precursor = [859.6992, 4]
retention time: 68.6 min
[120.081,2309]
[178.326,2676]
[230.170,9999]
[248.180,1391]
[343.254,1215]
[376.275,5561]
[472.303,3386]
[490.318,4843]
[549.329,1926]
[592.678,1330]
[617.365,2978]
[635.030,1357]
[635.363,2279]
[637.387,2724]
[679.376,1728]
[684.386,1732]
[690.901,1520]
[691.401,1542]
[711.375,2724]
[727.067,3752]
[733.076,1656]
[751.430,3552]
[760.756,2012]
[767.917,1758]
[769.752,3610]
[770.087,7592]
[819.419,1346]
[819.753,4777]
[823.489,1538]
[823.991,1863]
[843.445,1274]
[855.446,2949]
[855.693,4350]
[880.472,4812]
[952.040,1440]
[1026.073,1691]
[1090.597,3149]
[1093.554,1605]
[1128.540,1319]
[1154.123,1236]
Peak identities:
mz,ion
376.275,y(1) +K[TMT6plex]
490.318,y(2) +N
637.387,y(3) +F
751.430,y(4) +N
343.254,b(1) +[TMT6plex]-L
472.303,b(5)^2
823.489,b(9)^2
549.329,b(9)^3
952.040,b(11)^2 +EQ
635.030,b(11)^3
727.067,b(13)^3 +FE
1154.123,b(14)^2 +Q
769.752,b(14)^3
855.446,p-NH3^4
120.081,imm. F
230.170,whole tag
635.363,b(11)^3 isotope
770.087,b(14)^3 isotope
823.991,b(9)^2 isotope
855.693,p-NH3^4 isotope
Match: [TMT6plex]-LGK[TMT6plex]ADETK[TMT6plex]DEQFEQC[Trioxidation]VQNFNK[TMT6plex]
Confidence: 0.85
PTMs: a TMT 6/10/11-plex tag on the N-terminus, a TMT 6/10/11-plex tag on K3, a TMT 6/10/11-plex tag on K8, trioxidation on C15 and a TMT 6/10/11-plex tag on K21
Calculated mass: 3434.7799 Da
Precursor mass error: -3.6 ppm
Matched intensity: 61%
Bond coverage: 10 of 20
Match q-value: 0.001
Source protein: Myc box-dependent-interacting protein 1 (Bin1, O08539)
Precursor neutral mass: 3434.768 Da
Stretches of unproven order: G2-D5, E6-D9, E10-Q11, F12-E13, C15-Q17

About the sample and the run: Organism: Mus musculus. Sample conditions: strain: C57BL/6J; material: quadriceps muscle; extract: TiO2 phosphopeptide enrichment (acetyl-lysine flow-through); sex: female; mixed groups: young, aged, aged + Corylin, pooled reference. Proteolysis was carried out with trypsin. Instrument = Orbitrap Fusion Lumos.